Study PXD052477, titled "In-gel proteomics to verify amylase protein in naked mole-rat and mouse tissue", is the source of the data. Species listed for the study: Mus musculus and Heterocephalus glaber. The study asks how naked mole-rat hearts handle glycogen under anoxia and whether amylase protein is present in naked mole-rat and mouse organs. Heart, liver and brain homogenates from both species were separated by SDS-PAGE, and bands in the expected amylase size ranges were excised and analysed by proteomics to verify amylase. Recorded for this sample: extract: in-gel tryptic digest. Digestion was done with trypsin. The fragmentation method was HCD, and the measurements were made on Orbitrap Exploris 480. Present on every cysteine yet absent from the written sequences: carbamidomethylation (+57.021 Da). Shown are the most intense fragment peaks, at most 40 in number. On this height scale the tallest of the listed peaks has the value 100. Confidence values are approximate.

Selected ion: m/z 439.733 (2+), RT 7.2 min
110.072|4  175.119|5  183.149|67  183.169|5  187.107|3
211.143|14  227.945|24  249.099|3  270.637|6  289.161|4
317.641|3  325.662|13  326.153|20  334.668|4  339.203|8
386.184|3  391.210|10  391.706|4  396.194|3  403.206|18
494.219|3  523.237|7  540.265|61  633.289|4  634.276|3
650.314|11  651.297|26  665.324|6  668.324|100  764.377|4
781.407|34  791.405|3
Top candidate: PIQHNNR
Confidence in the match: firm, 99%
Could also be: none found
Explained intensity: 82%
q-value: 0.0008
Observed mass: 877.451 Da
Peak labels:
668.324: y5
183.149: a2
540.265: y4
781.407: y6
651.297: y5-NH3
326.153: y5-NH3²⁺
403.206: y3
211.143: b2
391.210: y6²⁺
339.203: b3
523.237: y4-NH3
270.637: y4²⁺
175.119: y1
289.161: y2
334.668: y5²⁺
764.377: y6-NH3
110.072: imm. H
386.184: y3-NH3